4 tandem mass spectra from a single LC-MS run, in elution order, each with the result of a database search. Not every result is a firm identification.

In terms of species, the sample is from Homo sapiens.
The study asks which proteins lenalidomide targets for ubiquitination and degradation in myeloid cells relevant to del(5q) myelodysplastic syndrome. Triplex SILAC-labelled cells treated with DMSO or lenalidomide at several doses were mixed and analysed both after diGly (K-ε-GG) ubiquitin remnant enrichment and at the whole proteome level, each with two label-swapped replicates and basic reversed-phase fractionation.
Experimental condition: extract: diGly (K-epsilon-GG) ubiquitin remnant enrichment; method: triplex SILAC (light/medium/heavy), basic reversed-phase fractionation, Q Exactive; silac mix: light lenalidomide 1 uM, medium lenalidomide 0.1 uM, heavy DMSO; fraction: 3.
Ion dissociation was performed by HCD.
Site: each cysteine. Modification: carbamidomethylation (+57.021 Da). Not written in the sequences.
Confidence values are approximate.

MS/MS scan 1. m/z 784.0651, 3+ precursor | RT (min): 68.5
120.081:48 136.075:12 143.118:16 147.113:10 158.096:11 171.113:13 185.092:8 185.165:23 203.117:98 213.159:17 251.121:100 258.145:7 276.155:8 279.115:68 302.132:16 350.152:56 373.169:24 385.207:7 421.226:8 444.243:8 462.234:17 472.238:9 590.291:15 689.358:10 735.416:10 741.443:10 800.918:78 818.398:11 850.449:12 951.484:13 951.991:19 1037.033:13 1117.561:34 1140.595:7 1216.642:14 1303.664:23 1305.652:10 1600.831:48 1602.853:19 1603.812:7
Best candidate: FMAVSDVPSLSVGKEVQ(deam)WEKL (fairly high, 90%)
Share of listed intensity explained: 59%
Source protein: Focadhesin (FOCAD, Q5VW36)
Peak identities: y9+ at 1117.561, y10+ at 1216.642, y11+ at 1303.664, y14+ at 1600.831, y14++ at 800.918, y15++ at 850.449, y17++ at 951.484, b2+ at 279.115, b3+ at 350.152, a2+ at 251.121, VSD internal at 302.132, AVSD internal at 373.169, imm F at 120.081, y17++ 13C at 951.991

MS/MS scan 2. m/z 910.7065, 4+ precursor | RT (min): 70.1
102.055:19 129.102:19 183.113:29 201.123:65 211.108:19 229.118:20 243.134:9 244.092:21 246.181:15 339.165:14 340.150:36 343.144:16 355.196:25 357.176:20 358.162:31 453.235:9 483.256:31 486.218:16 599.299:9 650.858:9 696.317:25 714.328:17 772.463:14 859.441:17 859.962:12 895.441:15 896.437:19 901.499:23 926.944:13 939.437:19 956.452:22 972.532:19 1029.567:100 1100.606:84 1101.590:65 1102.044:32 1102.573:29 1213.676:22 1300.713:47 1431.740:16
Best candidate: EVELNELEPEKQPMNAASGAAMSLAGAEKN(deam)GLVKI (very low, 35%) / EVELNELEPEKQPMN(deam)AASGAAMSLAGAEKNGLVKI (very low, 10%) / EVELNELEPEKQ(deam)PMNAASGAAMSLAGAEKNGLVKI (very low, 10%) / something else (low, 45%)
Peak identities (top candidate): b2+ at 229.118, b3+ at 358.162, b6+ at 714.328, b8+ at 956.452, b2-H2O+ at 211.108, b3-H2O+ at 340.150, b4-H2O+ at 453.235, b6-H2O+ at 696.317, b8-NH3+ at 939.437, a1+ at 102.055, a2+ at 201.123, ELN-H2O internal at 339.165, PMN internal at 343.144, PEK internal at 355.196, ELN internal at 357.176, PEKQ internal at 483.256, ELNE internal at 486.218

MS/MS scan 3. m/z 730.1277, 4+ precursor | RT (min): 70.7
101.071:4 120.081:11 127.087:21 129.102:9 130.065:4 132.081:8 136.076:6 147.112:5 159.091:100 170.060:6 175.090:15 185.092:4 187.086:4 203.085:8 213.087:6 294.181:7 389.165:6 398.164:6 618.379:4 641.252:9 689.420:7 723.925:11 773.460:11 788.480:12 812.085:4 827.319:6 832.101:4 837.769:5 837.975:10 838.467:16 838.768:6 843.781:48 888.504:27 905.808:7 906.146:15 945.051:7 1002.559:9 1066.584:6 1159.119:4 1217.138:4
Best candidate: AMWPDGQQDITEVTKRPLTAGTLFKN (fairly high, 90%)
Share of listed intensity explained: 70%
Source protein: Unconventional myosin-Ig (MYO1G, B0I1T2)
Peak identities: y13++ at 723.925, y14++ at 773.460, y15++ at 837.975, y16++ at 888.504, y17++ at 945.051, y18++ at 1002.559, y19++ at 1066.584, y21++ at 1159.119, y23+++ at 843.781, y24+++ at 905.808, b2+ at 203.085, b3+ at 389.165, a2+ at 175.090, PD-CO internal at 185.092, PD internal at 213.087, PDGQ internal at 398.164, PDGQQD internal at 641.252, imm Q at 101.071, imm F at 120.081, imm W at 159.091, y24+++ 13C at 906.146

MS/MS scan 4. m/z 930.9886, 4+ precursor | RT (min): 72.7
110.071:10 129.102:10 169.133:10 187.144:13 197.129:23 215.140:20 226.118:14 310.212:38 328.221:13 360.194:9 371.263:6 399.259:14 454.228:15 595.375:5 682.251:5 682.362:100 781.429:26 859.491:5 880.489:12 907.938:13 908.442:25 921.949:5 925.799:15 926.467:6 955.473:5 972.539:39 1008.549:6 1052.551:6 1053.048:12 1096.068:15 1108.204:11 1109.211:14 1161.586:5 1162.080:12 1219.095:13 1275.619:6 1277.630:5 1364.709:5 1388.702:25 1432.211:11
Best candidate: LTLAPVYTSPQLDMSCPLLQQNKQVVPVSSHRN (fairly high, 90%)
Share of listed intensity explained: 51%
Source protein: Nuclear pore membrane glycoprotein 210 (NUP210, Q8TEM1)
Peak identities: y12+ at 1364.709, y17++ at 972.539, y18++ at 1052.551, y19++ at 1096.068, y20++ at 1161.586, y21++ at 1219.095, y22++ at 1275.619, y24+++ at 925.799, y29+++ at 1108.204, b2+ at 215.140, b3+ at 328.221, b4+ at 399.259, b6+ at 595.375, b8+ at 859.491, b2-H2O+ at 197.129, b3-H2O+ at 310.212, a2+ at 187.144, a4+ at 371.263, precursor-H2O++++ at 926.467, PQLD internal at 454.228, imm H at 110.071, y18++ 13C at 1053.048, y20++ 13C at 1162.080